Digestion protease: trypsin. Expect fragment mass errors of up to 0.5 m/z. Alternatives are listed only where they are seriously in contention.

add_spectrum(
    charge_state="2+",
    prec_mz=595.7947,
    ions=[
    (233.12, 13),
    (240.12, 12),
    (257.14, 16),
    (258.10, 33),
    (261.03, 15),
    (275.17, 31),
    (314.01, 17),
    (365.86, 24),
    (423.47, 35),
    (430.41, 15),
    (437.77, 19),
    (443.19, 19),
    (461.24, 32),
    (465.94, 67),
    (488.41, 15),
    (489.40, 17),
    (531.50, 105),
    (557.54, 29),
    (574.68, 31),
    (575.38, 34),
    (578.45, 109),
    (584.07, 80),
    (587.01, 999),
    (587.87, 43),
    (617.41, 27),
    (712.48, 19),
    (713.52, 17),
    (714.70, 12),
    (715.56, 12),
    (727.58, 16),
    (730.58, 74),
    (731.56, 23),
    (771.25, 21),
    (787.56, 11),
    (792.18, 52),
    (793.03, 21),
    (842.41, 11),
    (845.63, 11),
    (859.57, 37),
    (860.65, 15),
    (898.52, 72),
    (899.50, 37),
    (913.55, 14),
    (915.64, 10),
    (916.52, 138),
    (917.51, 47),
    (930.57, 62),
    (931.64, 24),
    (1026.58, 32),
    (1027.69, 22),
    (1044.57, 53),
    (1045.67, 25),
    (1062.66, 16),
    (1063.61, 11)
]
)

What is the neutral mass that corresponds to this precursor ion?
Multiplying (m/z − 1.00728) by 2 gives a neutral mass of 1189.575 Da.

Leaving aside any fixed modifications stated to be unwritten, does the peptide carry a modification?
No, nothing to report.

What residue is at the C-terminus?
Lysine, K.

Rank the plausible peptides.
EMAEIRGEQK (near certain, 99%)

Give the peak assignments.
275.17: y2, 465.94: y8(2+), 531.50: y9(2+), 587.01: precursor-H2O(2+), 617.41: y5, 859.57: y7, 860.65: y7+i, 898.52: b8-H2O, 916.52: b8, 917.51: b8+i, 930.57: y8, 931.64: y8+i, 1026.58: b9-H2O, 1027.69: b9-H2O+i

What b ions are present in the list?
b8.

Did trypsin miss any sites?
1, after R6.

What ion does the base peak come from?
m/z 587.01 is precursor-H2O(2+): the whole peptide after loss of water.

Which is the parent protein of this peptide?
Peptide chain release factor 2 (prfB, Q99VM1), residues 306 to 315.